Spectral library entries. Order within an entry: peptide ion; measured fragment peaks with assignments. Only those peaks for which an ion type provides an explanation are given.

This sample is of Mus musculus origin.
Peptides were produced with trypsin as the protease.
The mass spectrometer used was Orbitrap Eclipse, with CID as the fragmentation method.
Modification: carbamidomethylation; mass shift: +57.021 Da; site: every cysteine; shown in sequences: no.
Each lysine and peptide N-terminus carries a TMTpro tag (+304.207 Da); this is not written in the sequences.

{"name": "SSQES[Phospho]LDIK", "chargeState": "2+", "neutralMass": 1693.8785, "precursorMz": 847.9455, "peakList": [[305.214, 3, "whole tag"], [392.246, 10, "b1"], [451.319, 39, "y1"], [479.278, 5, "b2"], [564.404, 100, "y2"], [607.336, 10, "b3"], [679.430, 18, "y3"], [736.379, 23, "b4"], [805.401, 22, "b5-H3PO4"], [861.536, 18, "y5-H3PO4"], [918.484, 18, "b6-H3PO4"], [959.513, 7, "y5"], [990.578, 12, "y6-H3PO4"], [1033.511, 91, "b7-H3PO4"], [1113.479, 4, "b7-H2O"], [1131.489, 41, "b7"], [1146.596, 29, "b8-H3PO4"], [1205.669, 15, "y8-H3PO4"], [1226.561, 2, "b8-H2O"], [1244.572, 22, "b8"], [1303.646, 5, "y8"]]}
Match confidence: very high, 99%